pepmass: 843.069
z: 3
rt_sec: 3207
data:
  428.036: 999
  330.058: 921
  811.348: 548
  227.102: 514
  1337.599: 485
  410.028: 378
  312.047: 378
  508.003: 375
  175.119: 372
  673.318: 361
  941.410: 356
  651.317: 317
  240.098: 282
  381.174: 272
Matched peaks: 175.12 = y1 | 651.32 = y5 | 811.35 = y6 | 1337.60 = y11 | 941.41 = y16 2+
Suggested sequence: LYQQLLQDSTPEATQC[Carbamidomethyl]SQFNR, probability 0.90
Modifications: carbamidomethylation on C16
Molecular formula: C107H167N31O38S
Monoisotopic mass: 2526.1809 Da
Cleavages seen: 5 of 20
Observed mass: 2526.185 Da
Stretches of unproven order: L1-L5, L6-T10, P11-Q15, S17-N20

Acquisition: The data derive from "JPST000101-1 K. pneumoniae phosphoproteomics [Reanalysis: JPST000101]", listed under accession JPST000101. Taxon: Klebsiella pneumoniae. Phosphoproteomics of bacteria using a phosphopeptide enrichment protocol designed to identify over 1000 phosphopeptides from a single bacterial sample, used to define serine/threonine phosphorylation motifs. The sample: extract: phosphopeptide enrichment. Enzyme used for proteolysis: trypsin. Measurements were performed with TripleTOF 5600 as the instrument.